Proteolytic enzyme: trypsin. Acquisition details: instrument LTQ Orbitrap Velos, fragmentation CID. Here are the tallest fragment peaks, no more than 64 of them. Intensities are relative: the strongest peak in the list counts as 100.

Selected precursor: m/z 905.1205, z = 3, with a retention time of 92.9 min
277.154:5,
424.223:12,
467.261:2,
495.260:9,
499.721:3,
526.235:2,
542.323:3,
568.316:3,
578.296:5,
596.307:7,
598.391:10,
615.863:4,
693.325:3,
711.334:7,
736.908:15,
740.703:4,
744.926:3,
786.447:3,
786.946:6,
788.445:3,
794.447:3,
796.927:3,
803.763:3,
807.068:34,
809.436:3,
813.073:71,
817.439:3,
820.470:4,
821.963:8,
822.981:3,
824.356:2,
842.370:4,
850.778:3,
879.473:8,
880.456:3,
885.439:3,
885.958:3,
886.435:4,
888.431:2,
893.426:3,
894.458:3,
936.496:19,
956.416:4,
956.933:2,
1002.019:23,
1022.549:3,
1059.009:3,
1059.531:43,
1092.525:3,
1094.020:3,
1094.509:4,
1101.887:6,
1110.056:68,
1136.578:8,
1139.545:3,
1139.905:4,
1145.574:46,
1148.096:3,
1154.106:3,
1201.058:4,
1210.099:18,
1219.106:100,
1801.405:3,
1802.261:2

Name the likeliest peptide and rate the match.
#1 YIFATDMNDAVNQFVEKEPGVVVK: 99%

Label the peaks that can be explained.
277.15 (b(2)), 424.22 (b(3)), 467.26 (a(4)), 495.26 (b(4)), 542.32 (y(10)^2+), 568.32 (a(5)), 578.30 (b(5)-H2O), 596.31 (b(5)), 598.39 (y(6)), 615.86 (y(11)^2+), 693.33 (b(6)-H2O), 711.33 (b(6)), 736.91 (y(13)^2+), 786.45 (y(14)^2+), 786.95 (y(14)^2+ 13C), 813.07 (y(22)^3+), 821.96 (y(15)^2+), 842.37 (b(7)), 879.47 (y(16)^2+), 936.50 (y(17)^2+), 956.42 (b(8)), 1002.02 (y(18)^2+), 1059.53 (y(19)^2+), 1110.06 (y(20)^2+), 1136.58 (y(21)-H2O^2+), 1145.57 (y(21)^2+), 1210.10 (y(22)-H2O^2+), 1219.11 (y(22)^2+)